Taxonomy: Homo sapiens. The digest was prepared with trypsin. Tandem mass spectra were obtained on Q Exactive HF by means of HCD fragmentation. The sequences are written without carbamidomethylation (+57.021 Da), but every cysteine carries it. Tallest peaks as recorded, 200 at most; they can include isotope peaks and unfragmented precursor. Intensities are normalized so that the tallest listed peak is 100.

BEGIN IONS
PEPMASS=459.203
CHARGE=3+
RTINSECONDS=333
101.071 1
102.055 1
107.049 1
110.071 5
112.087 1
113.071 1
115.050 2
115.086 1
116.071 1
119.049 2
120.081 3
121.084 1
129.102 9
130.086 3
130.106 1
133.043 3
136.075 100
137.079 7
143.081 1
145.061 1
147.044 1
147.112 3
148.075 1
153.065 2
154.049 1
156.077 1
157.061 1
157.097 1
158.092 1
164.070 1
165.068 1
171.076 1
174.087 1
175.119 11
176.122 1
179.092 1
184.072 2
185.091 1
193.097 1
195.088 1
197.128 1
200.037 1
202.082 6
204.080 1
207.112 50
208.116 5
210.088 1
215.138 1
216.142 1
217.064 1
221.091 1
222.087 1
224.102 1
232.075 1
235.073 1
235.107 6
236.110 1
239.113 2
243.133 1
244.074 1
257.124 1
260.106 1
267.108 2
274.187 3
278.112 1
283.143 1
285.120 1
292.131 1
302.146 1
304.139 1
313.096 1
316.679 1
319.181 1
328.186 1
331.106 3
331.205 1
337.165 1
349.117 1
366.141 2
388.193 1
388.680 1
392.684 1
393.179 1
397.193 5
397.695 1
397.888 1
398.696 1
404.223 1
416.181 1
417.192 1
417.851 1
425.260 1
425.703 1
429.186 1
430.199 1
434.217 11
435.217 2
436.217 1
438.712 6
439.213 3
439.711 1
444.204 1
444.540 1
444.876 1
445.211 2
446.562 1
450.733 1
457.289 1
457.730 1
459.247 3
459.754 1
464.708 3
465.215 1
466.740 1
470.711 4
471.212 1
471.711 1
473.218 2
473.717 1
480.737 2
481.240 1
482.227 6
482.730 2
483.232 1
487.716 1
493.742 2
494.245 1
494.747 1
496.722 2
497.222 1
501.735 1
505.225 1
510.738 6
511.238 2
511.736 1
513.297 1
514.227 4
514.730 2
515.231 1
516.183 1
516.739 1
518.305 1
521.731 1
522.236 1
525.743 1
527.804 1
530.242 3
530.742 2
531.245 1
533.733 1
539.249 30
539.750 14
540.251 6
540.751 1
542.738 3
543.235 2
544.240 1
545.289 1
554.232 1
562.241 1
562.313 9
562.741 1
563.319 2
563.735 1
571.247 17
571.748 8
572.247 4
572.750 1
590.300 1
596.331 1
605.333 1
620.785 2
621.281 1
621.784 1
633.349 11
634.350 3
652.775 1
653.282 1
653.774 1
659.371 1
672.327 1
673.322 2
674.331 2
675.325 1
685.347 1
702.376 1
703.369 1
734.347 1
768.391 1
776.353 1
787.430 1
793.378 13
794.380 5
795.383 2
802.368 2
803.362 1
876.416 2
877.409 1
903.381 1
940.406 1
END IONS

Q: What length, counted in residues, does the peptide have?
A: Length: 12 residues.

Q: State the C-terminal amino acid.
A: That is arginine (R).

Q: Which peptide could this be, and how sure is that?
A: {"AYGGSM(ox)CAKCVR": "99%"}

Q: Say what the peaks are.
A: 112.087 immonium R-NH3 | 115.050 internal GG | 133.043 immonium C(cam) | 136.075 immonium Y | 137.079 immonium Y isotope | 145.061 internal GS | 158.092 y1-NH3 | 175.119 y1 | 176.122 y1 isotope | 184.072 internal GGS-H2O | 193.097 internal YG-CO | 202.082 internal GGS | 204.080 internal CA-CO | 207.112 a2 | 208.116 a2 isotope | 217.064 internal SM(ox)-H2O | 221.091 internal YG | 232.075 internal CA | 235.073 internal SM(ox) | 235.107 b2 | 236.110 b2 isotope | 260.106 internal CV | 274.187 y2 | 278.112 internal YGG | 292.131 b3 | 349.117 internal GGSM(ox) | 388.680 y6-NH3^2+ | 397.193 y6^2+ | 397.695 y6^2+ isotope | 417.192 y3-NH3 | 434.217 y3 | 435.217 y3 isotope | 436.217 y3 2nd isotope | 438.712 y7-CH4SO^2+ | 439.213 y7-CH4SO^2+ isotope | 439.711 y7-CH4SO^2+ 2nd isotope | 470.711 y7^2+ | 471.212 y7^2+ isotope | 471.711 y7^2+ 2nd isotope | 482.227 y8-CH4SO^2+ | 482.730 y8-CH4SO^2+ isotope | 483.232 y8-CH4SO^2+ 2nd isotope | 505.225 y8-H2O^2+ | 510.738 y9-CH4SO^2+ | 511.238 y9-CH4SO^2+ isotope | 511.736 y9-CH4SO^2+ 2nd isotope | 514.227 y8^2+ | 514.730 y8^2+ isotope | 515.231 y8^2+ 2nd isotope | 533.733 y9-H2O^2+ | 539.249 y10-CH4SO^2+ | 539.750 y10-CH4SO^2+ isotope | 540.251 y10-CH4SO^2+ 2nd isotope | 540.751 y10-CH4SO^2+ 3rd isotope | 542.738 y9^2+ | 543.235 y9^2+ isotope | 545.289 y4-NH3 | 562.241 y10-H2O^2+ | 562.313 y4 | 562.741 y10-H2O^2+ isotope | 563.319 y4 isotope | 571.247 y10^2+ | 571.748 y10^2+ isotope | 572.247 y10^2+ 2nd isotope | 572.750 y10^2+ 3rd isotope | 620.785 y11-CH4SO^2+ | 621.281 y11-CH4SO^2+ isotope | 621.784 y11-CH4SO^2+ 2nd isotope | 633.349 y5 | 634.350 y5 isotope | 652.775 y11^2+ | 653.282 y11^2+ isotope | 776.353 y6-NH3 | 793.378 y6 | 794.380 y6 isotope | 795.383 y6 2nd isotope | 876.416 y7-CH4SO | 940.406 y7

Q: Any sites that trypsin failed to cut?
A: 1, located after K9.

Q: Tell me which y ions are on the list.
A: y1, y2, y3, y4, y5, y6, y7, y8, y9, y10 and y11.

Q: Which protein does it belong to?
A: Large ribosomal subunit protein eL34 (RPL34, P49207), residues 77 to 88.